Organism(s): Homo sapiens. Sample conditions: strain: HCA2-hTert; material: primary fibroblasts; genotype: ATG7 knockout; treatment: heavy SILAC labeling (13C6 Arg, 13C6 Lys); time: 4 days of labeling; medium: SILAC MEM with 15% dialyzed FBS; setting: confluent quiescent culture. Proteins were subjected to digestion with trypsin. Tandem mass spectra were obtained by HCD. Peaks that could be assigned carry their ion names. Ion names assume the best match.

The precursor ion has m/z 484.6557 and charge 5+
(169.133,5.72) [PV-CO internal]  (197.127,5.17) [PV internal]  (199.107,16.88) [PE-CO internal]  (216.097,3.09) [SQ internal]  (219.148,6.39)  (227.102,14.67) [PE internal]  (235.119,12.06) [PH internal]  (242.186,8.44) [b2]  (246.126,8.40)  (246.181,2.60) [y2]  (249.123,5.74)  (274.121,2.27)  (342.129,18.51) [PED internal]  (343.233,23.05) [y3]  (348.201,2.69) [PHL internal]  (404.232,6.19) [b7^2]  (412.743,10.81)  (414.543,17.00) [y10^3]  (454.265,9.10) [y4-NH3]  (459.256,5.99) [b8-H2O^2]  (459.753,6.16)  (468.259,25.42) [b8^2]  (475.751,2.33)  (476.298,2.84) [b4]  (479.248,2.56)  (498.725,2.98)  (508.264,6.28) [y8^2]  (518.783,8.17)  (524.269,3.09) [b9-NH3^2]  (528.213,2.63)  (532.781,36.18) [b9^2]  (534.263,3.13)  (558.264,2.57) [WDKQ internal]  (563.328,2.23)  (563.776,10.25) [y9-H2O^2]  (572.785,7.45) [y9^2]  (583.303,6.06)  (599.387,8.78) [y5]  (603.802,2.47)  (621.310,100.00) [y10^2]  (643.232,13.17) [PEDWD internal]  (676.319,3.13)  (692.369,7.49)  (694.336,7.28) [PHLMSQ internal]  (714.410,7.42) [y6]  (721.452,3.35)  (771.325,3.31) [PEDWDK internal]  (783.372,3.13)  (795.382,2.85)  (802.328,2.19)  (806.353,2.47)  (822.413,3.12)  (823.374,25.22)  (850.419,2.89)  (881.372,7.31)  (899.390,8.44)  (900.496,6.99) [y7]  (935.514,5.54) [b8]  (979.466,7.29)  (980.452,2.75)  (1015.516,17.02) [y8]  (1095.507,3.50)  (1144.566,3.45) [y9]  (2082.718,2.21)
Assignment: IKPHLMSQELPEDWDKQPVK via the M+1 peak
Posterior probability: 90%
Competing matches: nothing close
Taxon: Homo sapiens; Measured neutral mass: 2418.242 Da (M+1 peak)